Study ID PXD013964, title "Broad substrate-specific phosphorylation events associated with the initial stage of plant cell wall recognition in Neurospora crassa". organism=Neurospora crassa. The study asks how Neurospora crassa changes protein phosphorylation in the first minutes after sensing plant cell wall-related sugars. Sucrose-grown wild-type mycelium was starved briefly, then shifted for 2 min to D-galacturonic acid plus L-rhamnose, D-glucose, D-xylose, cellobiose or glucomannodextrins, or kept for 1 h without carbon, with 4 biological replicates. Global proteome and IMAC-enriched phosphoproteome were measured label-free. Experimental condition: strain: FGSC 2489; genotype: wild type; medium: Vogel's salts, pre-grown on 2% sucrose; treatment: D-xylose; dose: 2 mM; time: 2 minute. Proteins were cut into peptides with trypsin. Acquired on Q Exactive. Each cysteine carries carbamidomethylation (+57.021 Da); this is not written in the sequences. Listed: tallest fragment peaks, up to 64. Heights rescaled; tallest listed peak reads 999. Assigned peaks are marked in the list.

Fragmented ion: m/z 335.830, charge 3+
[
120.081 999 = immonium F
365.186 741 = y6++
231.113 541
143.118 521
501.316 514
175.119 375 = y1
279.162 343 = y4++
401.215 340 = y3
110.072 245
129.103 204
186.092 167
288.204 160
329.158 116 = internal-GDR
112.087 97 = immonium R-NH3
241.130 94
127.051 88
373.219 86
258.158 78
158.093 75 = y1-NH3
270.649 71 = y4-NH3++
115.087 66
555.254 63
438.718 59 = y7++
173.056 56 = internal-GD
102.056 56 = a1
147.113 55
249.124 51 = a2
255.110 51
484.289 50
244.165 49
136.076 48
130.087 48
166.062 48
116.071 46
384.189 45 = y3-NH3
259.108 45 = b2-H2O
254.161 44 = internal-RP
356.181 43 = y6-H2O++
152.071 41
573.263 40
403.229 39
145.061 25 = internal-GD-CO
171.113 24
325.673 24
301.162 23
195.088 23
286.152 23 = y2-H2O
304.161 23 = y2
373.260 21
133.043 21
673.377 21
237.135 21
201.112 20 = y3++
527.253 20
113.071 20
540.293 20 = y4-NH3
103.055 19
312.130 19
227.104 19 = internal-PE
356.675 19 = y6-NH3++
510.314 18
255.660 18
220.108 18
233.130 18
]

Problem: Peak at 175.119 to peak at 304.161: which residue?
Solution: Subtraction gives 129.042, which matches the residue mass of glutamate (E) (129.043).

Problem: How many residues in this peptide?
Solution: Its length is 8 residues.

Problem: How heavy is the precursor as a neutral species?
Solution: Result 1004.468 Da; calc: (m/z − 1.00728) × 3.

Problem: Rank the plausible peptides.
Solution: EFGDRPER
Reliability: 99%
Other possibilities: none found

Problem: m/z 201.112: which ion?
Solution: The peak at m/z 201.112 belongs to y3++, i.e. the last 3 residues (PER), charge 2+.

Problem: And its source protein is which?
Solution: Translation initiation factor 4B (NCU00457, Q7RXY7), residues 275 to 282.

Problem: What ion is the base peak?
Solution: The signal at m/z 120.081 corresponds to immonium F, namely the immonium ion of phenylalanine.